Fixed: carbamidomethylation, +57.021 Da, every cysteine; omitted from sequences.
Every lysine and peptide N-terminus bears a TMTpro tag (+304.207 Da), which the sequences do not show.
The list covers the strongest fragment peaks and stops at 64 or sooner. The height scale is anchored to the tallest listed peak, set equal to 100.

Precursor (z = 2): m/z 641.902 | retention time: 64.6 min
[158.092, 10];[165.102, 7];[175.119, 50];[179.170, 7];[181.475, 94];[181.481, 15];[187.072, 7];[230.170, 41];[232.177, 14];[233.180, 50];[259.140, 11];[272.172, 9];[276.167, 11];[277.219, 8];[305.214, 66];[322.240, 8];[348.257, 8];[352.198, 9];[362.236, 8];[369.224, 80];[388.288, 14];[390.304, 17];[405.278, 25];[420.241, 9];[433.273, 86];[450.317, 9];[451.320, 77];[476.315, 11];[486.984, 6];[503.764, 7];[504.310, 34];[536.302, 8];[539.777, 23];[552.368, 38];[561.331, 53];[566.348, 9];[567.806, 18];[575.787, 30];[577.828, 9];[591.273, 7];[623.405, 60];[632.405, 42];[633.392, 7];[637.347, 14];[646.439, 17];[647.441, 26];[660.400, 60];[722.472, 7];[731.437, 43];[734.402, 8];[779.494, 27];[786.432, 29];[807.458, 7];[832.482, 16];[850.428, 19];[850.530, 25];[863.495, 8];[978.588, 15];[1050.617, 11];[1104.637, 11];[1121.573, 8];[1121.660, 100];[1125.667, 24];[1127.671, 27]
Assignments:
451.320,y1 +K
552.368,y2 +T
623.405,y3 +A
722.472,y4 +V
779.494,y5 +G
850.530,y6 +A
433.273,b1 +Q
504.310,b2 +A
561.331,b3 +G
660.400,b4 +V
731.437,b5 +A
832.482,b6 +T
405.278,a1
476.315,a2
632.405,a4
633.392,precursor-NH3^2
305.214,intact tag
Best hit: QAGVATK, high
PTMs: only the fixed ones; Elemental formula: C44[13C]14H101N11[15N]4O16; Calculated monoisotopic mass: 1281.7902 Da; Intensity explained: 42%; Bonds covered: 6 of 6; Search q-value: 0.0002; Order not shown by the fragments: none

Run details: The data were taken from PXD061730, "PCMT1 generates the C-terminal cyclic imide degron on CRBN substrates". The study's record names Homo sapiens and Mus musculus. Urea lysis, reduction and alkylation, methanol-chloroform precipitation, Lys-C/trypsin digestion, TMTpro 16-plex labelling, high-pH reverse-phase fractionation into 20 pooled fractions, LC-MS/MS on an Orbitrap Eclipse. Experimental condition: run type: fraction series; material: hippocampus; tmt channels: wild type and Crbn knockout mice (4 each); fraction: 10. Protease used: trypsin. Instrument: Orbitrap Eclipse; fragmentation: HCD.